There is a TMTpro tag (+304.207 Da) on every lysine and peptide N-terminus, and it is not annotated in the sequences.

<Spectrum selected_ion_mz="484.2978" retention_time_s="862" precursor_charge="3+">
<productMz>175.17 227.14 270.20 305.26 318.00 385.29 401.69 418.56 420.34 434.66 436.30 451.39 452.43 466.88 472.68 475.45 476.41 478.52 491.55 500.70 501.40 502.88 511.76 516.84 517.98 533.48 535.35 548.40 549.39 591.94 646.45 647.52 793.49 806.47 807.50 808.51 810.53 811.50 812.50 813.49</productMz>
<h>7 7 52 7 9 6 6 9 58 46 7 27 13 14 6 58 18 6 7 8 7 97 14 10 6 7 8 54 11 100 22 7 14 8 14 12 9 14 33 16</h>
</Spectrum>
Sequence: QDLELPK
ID confidence: 35%
Precursor neutral mass: 1449.872 Da
Peak identities:
- 451.39: y1
- 548.40: y2 or b2
- 478.52: precursor-H2O³⁺

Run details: The sample was obtained from Homo sapiens. Sample details: strain: HEK293T; material: cultured cells; extract: AHA-labelled newly synthesized proteins, streptavidin enrichment. The protein sample was treated with trypsin for digestion. MS/MS on Orbitrap Fusion Lumos, fragmentation by CID. Fragment m/z values are accurate only to about 0.5.